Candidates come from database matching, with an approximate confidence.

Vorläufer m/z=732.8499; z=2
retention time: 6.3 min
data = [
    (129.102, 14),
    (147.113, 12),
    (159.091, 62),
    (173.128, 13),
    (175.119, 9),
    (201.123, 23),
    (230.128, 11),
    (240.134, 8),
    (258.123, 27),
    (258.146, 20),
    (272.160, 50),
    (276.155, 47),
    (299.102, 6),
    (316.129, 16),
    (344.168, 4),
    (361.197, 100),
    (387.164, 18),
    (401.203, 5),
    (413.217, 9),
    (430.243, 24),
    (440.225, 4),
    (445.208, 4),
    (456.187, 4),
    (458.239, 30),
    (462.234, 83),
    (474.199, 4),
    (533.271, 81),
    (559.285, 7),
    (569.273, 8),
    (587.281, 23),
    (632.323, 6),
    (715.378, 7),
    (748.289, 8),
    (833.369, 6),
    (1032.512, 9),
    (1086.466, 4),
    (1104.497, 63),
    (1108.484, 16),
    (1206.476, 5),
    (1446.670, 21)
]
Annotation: 159.09 is immonium W | 175.12 is y1 | 344.17 is y2-17 | 361.20 is y2 | 387.16 is int. DRD | 632.32 is y4 | 833.37 is b7 | 1104.50 is b9 | 1108.48 is y8 | 1206.48 is y9-17
Peptide candidates:
1) KLDEMTDRDWR - 0.90
Theoretical neutral mass: 1463.6827 Da | Mass error: +1.7 ppm | Matched intensity: 33% | Cleavages seen: 4 of 10 | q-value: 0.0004 | Observed mass: 1463.685 Da

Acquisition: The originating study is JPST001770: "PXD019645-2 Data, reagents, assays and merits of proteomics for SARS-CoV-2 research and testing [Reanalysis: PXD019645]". The peptides result from digestion with trypsin. Instrument = Orbitrap Fusion Lumos.